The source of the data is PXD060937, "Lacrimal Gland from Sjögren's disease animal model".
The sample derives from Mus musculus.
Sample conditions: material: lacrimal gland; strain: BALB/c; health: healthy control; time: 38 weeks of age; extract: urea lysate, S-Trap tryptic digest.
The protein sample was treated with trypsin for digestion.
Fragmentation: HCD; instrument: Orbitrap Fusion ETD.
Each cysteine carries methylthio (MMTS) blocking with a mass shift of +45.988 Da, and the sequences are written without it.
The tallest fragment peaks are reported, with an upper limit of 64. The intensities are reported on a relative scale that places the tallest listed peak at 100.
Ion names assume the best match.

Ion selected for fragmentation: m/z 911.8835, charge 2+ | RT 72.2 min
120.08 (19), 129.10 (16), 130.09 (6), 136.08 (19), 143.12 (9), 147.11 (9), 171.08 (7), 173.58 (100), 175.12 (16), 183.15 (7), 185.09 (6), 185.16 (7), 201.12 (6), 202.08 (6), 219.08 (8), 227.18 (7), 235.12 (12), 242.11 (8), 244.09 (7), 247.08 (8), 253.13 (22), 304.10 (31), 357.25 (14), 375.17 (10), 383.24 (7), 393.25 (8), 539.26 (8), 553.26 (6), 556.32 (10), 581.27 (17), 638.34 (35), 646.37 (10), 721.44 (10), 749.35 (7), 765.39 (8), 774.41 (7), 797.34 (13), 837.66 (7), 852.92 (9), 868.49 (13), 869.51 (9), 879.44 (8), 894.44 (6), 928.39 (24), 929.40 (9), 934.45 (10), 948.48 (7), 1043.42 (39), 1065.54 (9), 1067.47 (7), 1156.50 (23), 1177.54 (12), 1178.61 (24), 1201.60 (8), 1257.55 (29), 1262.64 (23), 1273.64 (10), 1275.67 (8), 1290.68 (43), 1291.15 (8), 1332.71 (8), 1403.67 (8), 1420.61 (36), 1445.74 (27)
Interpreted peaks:
- y1, 175.12
- y4, 581.27
- y6, 797.34
- y7, 928.39
- y8, 1043.42
- y9, 1156.50
- y10, 1257.55
- y11, 1420.61
- b2, 247.08
- b3, 304.10
- a2, 219.08
- immonium Y, 136.08
Best candidate: DMGVYTLDMTDENYR
Match probability: 0.99
Calculated monoisotopic mass: 1821.7550 Da
Intensity explained: 28%
Bonds covered: 10 of 14
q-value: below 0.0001
Protein match: Cell adhesion molecule CEACAM1 (Ceacam1, P31809)
Protein positions: 116-130
Order taken from the database: D1-M2, T10-D11, E12-Y14